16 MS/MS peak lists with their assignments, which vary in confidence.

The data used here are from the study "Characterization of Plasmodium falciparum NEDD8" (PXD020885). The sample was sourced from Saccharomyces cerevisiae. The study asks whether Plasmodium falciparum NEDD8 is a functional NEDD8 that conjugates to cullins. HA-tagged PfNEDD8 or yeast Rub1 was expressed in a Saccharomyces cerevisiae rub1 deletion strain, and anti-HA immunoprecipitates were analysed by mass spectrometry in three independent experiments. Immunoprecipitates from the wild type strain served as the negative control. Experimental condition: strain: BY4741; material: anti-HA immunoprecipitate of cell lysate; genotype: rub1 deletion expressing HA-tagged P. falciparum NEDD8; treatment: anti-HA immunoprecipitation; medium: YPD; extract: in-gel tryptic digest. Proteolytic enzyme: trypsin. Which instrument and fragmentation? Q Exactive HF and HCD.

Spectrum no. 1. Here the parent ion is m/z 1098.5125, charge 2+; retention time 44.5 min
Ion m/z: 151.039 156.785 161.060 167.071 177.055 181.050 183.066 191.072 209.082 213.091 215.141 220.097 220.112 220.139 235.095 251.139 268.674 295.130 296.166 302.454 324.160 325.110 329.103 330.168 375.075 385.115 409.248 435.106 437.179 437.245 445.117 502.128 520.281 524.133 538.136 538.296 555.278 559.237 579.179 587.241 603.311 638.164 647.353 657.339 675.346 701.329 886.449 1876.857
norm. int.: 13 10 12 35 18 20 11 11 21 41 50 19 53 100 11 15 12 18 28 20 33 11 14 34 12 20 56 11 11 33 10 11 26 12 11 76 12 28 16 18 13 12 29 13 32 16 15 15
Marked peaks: no assignments
Peptide matches: no reliable match

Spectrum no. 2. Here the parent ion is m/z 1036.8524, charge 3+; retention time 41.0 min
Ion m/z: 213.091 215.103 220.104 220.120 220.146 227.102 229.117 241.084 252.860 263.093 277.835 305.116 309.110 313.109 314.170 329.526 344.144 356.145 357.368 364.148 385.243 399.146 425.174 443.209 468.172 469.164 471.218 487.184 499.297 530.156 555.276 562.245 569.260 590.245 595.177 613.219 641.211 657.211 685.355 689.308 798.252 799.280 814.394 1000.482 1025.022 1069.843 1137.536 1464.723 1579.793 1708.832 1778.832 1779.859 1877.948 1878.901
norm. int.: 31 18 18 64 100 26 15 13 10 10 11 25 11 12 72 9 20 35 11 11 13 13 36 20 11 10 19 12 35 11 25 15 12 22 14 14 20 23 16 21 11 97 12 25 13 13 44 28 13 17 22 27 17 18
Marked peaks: no assignments
Peptide matches: none found

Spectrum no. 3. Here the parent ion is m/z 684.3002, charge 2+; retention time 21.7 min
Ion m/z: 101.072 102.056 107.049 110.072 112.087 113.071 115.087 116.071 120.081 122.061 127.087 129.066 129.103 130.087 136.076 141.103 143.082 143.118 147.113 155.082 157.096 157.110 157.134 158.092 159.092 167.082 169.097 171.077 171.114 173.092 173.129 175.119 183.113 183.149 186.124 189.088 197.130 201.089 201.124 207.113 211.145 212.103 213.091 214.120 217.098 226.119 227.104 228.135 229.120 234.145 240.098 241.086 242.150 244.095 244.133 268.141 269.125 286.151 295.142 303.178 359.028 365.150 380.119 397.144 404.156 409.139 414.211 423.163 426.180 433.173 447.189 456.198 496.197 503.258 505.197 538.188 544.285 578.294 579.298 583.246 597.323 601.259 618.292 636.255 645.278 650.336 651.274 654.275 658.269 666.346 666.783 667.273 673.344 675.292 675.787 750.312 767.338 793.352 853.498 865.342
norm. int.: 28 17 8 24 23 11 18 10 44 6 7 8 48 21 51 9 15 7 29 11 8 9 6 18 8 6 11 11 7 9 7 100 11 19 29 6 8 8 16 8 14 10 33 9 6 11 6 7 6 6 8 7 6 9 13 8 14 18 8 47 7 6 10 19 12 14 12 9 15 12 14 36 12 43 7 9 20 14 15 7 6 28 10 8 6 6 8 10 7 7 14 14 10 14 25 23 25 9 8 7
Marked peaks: no assignments
Peptide matches: no confident match

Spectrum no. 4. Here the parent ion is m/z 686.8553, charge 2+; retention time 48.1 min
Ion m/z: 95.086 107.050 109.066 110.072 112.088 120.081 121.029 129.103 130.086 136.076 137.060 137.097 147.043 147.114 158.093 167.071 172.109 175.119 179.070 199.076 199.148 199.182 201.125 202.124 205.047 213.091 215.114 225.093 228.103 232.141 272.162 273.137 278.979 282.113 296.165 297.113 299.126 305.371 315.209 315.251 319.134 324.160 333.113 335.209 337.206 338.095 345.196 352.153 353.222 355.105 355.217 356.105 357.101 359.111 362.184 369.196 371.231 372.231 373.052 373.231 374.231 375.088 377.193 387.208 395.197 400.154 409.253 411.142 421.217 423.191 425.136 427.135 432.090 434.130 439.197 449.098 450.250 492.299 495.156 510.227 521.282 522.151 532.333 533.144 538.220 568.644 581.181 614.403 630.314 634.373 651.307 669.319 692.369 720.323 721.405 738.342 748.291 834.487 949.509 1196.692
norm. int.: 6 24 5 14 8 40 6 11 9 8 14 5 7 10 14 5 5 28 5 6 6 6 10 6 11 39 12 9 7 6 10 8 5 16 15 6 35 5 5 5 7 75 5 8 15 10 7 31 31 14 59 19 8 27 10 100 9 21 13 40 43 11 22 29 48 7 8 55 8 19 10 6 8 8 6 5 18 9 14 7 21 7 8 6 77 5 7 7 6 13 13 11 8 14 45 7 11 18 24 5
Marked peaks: no assignments
Peptide matches: none found

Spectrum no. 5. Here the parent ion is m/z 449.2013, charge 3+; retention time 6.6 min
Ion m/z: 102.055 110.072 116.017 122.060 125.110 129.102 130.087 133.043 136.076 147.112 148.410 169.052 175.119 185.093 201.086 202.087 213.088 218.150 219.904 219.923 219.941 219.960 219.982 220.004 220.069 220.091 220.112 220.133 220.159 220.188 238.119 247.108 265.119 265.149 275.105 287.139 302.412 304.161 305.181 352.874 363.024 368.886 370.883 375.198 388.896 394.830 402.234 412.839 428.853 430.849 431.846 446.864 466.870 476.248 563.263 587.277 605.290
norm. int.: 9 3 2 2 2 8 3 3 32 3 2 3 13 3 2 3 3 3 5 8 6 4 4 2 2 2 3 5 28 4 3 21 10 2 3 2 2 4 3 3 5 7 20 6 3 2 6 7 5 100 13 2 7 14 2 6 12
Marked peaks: [(147.11, "y1 +K"), (218.15, "y2 +A"), (305.18, "y3 +S"), (402.23, "y4 +P"), (129.10, "y1-H2O"), (130.09, "y1-NH3"), (605.29, "y6-NH3"), (133.04, "imm(C(cam))"), (136.08, "imm(Y)")]
Peptide matches: {"KTC(+57.02)SSC(+57.02)GYPSAK": "65%"}

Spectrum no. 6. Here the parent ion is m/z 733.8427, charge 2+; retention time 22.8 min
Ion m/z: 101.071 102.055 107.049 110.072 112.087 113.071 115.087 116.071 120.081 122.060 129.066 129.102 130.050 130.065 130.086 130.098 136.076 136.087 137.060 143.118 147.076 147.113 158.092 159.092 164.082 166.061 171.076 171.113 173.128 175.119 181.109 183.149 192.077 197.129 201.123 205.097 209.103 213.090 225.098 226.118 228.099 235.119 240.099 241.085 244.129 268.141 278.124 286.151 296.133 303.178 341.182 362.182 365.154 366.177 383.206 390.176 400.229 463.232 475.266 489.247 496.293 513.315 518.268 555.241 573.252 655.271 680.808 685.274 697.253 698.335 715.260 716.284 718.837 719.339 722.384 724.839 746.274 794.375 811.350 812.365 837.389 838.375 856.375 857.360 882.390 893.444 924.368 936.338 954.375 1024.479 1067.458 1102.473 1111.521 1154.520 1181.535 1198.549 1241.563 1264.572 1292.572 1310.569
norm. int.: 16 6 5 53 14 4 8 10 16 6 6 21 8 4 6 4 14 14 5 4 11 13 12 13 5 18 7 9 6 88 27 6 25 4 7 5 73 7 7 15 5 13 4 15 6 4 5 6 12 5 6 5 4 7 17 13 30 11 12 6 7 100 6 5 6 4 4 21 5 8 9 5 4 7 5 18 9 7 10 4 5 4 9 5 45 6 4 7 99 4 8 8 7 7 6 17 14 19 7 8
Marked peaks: no assignments
Peptide matches: none found

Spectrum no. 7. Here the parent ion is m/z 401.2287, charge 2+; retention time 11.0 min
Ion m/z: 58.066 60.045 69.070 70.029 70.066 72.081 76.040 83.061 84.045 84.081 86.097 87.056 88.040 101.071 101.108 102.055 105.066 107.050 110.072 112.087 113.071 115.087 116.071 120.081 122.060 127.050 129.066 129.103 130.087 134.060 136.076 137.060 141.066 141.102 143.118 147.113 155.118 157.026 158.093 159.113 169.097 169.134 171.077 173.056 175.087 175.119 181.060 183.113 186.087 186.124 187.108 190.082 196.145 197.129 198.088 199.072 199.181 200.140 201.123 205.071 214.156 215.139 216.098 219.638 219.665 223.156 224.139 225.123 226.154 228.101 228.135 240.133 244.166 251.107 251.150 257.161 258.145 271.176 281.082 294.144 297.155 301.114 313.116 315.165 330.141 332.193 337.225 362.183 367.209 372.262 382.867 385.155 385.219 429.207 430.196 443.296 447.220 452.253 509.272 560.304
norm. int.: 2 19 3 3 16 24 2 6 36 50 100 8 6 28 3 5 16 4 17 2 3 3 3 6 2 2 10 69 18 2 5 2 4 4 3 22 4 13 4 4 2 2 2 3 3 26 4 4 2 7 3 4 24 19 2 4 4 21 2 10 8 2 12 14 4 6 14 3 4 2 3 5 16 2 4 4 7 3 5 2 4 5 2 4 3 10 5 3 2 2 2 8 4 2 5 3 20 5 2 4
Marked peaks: [(147.11, "y1 +K"), (244.17, "y2 +P"), (372.26, "y3 +K"), (186.12, "b2 +KG"), (430.20, "b4 +DE"), (129.10, "y1-H2O"), (130.09, "y1-NH3"), (226.15, "y2-H2O"), (169.10, "b2-NH3"), (101.11, "a1"), (70.07, "imm(P)"), (84.05, "imm(E-H2O)"), (84.08, "imm(K-NH3)"), (88.04, "imm(D)"), (102.06, "imm(E)")]
Peptide matches: {"KGDEKPK": "65%"}

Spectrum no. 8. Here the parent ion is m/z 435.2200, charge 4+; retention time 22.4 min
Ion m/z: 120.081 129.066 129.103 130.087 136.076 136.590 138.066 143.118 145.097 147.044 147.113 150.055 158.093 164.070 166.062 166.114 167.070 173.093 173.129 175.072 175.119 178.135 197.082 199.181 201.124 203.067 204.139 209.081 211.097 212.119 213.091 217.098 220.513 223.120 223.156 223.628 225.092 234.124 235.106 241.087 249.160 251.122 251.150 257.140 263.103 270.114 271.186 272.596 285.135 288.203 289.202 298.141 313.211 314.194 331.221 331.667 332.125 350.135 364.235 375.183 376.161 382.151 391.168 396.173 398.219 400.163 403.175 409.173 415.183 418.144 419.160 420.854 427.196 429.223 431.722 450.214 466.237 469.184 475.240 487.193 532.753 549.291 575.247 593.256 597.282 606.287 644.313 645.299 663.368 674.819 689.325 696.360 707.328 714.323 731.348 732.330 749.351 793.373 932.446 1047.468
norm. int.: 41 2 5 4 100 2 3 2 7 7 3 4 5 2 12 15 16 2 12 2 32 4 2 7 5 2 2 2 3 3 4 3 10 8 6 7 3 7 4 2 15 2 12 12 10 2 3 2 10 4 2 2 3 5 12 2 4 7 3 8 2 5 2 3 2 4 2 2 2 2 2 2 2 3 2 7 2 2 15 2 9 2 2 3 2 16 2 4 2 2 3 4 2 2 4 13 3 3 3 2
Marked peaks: [(175.12, "y1 +R"), (331.22, "y2 +R"), (166.11, "y2^2+"), (223.63, "y3^2+ +D"), (331.67, "y5^2+ +SE"), (749.35, "y6 +S"), (375.18, "y6^2+"), (431.72, "y7^2+ +I"), (475.24, "y8^2+ +S"), (532.75, "y9^2+ +D"), (606.29, "y10^2+ +F"), (674.82, "y11^2+ +H"), (450.21, "y11^3+"), (158.09, "y1-NH3"), (313.21, "y2-H2O"), (314.19, "y2-NH3"), (429.22, "y3-NH3"), (644.31, "y5-H2O"), (645.30, "y5-NH3"), (732.33, "y6-NH3"), (932.45, "y8-NH3"), (466.24, "y8-H2O^2+"), (1047.47, "y9-NH3"), (597.28, "y10-H2O^2+"), (249.16, "a2"), (173.13, "internal-SI-CO"), (175.07, "internal-SS"), (201.12, "internal-SI"), (203.07, "internal-DS"), (223.16, "internal-IH-CO"), (235.11, "internal-FD-CO"), (251.15, "internal-IH"), (257.14, "internal-HF-CO"), (263.10, "internal-FD"), (285.14, "internal-HF"), (332.13, "internal-FDS-H2O"), (350.14, "internal-FDS"), (364.24, "internal-IIH"), (398.22, "internal-IHF"), (400.16, "internal-HFD"), (487.19, "internal-HFDS"), (120.08, "imm(F)"), (136.08, "imm(Y)")]
Peptide matches: {"YIIHFDSISSEDRR": "99%"}
Mass error: +1.5 ppm

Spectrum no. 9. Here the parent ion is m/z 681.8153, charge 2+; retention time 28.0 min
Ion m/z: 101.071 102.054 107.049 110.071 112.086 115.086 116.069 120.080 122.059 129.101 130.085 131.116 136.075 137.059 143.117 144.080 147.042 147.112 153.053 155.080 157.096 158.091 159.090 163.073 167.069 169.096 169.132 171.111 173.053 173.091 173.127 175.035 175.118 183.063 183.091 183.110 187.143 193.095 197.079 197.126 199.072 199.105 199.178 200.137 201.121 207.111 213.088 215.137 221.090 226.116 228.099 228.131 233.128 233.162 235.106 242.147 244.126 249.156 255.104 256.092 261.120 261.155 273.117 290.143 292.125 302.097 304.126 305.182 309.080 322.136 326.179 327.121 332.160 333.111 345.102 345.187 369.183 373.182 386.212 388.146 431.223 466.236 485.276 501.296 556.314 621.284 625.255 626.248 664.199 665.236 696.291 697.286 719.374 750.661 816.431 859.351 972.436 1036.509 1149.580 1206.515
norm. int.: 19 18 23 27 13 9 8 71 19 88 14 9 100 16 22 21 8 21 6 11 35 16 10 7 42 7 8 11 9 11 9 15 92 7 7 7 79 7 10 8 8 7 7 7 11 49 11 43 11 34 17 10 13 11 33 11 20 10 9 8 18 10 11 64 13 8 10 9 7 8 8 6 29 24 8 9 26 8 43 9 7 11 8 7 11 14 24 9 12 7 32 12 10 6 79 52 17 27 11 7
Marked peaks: no assignments
Peptide matches: unassigned

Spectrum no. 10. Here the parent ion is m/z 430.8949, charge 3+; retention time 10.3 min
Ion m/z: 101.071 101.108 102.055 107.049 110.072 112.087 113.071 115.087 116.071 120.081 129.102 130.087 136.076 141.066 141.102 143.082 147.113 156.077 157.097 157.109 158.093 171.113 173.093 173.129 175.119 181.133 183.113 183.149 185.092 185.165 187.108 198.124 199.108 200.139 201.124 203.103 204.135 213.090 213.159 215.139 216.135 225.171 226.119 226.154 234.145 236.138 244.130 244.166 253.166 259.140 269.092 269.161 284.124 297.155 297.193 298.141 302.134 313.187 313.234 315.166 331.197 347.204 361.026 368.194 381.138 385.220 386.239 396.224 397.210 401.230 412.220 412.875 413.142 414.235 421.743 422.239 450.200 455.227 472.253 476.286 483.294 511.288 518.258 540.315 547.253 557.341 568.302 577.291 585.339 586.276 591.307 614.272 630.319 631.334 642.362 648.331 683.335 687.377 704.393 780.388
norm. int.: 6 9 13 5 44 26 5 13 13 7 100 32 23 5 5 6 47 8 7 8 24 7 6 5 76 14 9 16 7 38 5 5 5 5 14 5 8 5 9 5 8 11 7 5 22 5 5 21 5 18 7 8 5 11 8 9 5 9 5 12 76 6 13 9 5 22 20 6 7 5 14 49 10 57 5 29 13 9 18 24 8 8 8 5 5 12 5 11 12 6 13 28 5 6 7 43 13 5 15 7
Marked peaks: [(147.11, "y1 +K"), (780.39, "y7"), (226.15, "b2 +KP"), (412.22, "b4 +EG"), (511.29, "b5 +V"), (129.10, "y1-H2O"), (130.09, "y1-NH3"), (200.14, "y2-H2O"), (201.12, "y2-NH3"), (101.11, "a1"), (483.29, "a5"), (101.07, "imm(Q)"), (102.06, "imm(E)"), (136.08, "imm(Y)")]
Peptide matches: {"KPEGVYEAAQAK": "40%"}

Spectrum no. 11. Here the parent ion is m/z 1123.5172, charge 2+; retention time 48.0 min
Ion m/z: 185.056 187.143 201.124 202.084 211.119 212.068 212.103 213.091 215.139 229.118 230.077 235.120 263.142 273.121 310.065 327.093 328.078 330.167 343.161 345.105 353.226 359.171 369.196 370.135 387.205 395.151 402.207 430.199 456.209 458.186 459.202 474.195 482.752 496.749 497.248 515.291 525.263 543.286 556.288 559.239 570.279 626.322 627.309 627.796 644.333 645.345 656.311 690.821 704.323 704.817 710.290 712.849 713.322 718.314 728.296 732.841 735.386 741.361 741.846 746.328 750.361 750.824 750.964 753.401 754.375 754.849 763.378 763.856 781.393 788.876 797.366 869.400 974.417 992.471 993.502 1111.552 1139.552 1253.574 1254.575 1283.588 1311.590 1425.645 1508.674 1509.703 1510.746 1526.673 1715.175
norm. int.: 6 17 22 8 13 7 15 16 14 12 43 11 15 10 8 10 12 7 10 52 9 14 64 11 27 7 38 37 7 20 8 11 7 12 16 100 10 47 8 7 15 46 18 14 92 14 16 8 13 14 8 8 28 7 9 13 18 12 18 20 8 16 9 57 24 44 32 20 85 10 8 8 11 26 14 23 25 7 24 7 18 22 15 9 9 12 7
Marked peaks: no assignments
Peptide matches: no confident match

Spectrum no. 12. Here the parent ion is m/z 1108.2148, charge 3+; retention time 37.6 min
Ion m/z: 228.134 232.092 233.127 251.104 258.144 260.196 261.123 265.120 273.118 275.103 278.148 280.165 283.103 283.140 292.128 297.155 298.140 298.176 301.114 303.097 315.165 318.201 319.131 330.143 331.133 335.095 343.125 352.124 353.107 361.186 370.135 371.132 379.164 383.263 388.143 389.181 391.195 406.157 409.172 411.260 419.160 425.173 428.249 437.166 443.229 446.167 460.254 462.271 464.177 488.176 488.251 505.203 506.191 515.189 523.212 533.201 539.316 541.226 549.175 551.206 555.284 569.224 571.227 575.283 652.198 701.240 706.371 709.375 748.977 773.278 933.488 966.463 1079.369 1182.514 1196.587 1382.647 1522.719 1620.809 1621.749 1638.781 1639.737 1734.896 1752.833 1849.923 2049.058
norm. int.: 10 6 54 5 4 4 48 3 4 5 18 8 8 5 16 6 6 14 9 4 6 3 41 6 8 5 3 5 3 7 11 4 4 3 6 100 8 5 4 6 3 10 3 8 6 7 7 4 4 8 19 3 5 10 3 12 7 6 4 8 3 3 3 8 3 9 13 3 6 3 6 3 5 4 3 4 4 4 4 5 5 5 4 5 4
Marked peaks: no assignments
Peptide matches: unidentified

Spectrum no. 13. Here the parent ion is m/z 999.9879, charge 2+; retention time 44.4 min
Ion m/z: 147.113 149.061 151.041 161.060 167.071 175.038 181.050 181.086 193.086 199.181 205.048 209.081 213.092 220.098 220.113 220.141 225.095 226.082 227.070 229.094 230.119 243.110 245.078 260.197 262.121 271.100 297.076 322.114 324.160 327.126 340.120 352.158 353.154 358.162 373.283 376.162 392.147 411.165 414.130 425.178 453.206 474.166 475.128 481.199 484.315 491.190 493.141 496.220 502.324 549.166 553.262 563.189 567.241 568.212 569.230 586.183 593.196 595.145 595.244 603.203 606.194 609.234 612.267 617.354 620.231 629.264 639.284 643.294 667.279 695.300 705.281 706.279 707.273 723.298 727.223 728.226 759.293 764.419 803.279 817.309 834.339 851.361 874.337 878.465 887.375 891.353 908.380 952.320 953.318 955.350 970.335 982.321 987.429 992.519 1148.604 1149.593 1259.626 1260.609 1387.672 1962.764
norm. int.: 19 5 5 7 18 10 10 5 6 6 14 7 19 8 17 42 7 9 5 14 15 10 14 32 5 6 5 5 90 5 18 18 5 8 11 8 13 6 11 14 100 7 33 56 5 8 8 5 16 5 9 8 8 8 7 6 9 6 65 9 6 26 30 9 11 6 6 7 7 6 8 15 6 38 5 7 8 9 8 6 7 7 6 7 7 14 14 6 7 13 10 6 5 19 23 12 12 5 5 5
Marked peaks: no assignments
Peptide matches: no peptide assigned

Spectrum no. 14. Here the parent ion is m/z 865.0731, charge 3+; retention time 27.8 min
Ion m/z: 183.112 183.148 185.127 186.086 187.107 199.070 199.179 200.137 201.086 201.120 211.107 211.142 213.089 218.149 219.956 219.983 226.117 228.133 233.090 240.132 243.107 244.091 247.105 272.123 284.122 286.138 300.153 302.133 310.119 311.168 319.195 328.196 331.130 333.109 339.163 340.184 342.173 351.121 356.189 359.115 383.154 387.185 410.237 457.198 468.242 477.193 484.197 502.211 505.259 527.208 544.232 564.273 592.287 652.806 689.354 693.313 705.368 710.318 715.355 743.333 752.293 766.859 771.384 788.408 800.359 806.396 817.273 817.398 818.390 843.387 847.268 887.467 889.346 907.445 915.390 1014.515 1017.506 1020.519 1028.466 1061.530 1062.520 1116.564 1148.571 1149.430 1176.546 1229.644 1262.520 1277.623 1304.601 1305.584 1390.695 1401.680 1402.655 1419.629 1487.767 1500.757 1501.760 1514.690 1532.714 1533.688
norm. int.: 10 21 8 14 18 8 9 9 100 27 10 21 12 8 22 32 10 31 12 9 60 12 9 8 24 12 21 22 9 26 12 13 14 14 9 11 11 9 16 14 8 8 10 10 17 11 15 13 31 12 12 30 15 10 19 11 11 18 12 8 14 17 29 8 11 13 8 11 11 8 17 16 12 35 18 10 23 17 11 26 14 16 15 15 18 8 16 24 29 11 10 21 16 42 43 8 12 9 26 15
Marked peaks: no assignments
Peptide matches: unidentified

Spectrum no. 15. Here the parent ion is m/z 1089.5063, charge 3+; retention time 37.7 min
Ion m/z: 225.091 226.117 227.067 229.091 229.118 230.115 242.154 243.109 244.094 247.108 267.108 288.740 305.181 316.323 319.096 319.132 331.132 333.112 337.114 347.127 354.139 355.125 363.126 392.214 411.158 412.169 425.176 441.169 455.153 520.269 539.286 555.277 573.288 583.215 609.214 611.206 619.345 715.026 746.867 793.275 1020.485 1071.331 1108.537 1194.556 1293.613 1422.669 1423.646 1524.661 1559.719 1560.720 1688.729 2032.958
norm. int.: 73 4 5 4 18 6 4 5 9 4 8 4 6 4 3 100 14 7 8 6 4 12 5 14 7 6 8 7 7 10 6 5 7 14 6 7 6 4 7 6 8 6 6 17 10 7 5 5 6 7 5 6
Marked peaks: no assignments
Peptide matches: unknown

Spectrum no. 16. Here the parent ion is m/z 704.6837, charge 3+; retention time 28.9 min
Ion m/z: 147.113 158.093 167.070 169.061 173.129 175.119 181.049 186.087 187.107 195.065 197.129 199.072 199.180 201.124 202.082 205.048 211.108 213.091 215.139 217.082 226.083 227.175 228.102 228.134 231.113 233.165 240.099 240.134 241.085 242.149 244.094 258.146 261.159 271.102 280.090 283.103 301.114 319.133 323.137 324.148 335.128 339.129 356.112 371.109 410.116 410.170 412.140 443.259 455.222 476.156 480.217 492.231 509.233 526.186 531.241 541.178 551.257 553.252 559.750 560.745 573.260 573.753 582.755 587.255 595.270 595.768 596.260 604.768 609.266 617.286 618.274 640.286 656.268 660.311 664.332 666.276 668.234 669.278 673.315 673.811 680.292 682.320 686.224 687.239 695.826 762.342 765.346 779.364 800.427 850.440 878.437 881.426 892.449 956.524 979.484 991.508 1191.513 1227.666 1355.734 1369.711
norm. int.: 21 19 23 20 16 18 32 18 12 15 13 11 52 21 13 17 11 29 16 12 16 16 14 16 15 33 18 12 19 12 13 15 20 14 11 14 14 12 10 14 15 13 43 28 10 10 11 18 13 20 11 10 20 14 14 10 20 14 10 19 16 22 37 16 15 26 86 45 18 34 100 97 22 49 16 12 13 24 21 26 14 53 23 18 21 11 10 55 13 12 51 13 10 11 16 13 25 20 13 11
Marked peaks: no assignments
Peptide matches: not identified